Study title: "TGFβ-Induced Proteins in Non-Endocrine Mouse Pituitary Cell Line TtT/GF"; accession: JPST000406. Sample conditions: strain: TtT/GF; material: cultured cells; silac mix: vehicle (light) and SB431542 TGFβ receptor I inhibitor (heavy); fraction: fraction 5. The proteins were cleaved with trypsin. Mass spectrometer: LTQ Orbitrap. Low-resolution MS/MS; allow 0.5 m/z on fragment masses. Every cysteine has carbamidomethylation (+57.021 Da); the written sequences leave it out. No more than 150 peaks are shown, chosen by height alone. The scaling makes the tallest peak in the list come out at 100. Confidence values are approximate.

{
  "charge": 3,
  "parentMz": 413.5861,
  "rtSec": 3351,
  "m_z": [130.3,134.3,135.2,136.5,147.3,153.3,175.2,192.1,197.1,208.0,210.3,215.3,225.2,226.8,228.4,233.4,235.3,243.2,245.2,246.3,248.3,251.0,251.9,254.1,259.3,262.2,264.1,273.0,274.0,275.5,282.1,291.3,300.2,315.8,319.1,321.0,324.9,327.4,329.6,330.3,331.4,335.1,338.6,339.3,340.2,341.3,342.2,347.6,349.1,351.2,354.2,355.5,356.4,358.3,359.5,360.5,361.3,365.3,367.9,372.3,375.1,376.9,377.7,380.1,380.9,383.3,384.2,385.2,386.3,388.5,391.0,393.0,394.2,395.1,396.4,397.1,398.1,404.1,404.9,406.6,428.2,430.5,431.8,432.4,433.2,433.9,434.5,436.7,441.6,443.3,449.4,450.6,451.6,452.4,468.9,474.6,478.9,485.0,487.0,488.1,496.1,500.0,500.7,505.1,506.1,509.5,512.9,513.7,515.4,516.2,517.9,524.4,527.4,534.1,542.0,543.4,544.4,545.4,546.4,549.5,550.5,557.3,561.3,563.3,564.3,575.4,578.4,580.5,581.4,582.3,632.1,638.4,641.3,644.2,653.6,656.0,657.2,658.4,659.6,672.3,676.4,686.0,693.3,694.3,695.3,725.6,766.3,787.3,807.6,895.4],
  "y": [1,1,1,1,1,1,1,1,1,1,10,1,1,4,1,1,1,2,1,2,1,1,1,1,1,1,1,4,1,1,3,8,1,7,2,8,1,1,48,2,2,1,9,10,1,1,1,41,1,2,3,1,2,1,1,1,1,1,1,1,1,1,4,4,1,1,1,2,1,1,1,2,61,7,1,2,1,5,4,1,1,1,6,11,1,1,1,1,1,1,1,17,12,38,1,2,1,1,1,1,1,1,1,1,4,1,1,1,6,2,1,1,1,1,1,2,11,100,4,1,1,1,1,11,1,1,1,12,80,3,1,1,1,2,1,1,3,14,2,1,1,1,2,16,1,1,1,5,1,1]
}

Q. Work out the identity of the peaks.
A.
ion	m/z
y2	210.3
y4++	226.8
y5++	291.3
b6++	329.6
y3	339.3
y6++	347.6
b7++	394.2
b4	432.4
b4 isotope	433.2
b8++	450.6
y4	452.4
b9++	515.4
b5	545.4
b5 isotope	546.4
y5-H2O	563.3
y5-H2O isotope	564.3
y5	581.4
y5 isotope	582.3
b6	658.4
b6 isotope	659.6
y6	694.3
y6 isotope	695.3
b7	787.3

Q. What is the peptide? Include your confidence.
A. {"K[Label:13C(6)]EPALLELEGK[Label:13C(6)]": "99%"}

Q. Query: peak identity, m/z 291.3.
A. m/z: 291.3 | Ion: y5++ | Description: the last 5 residues (ELEGK), charge 2+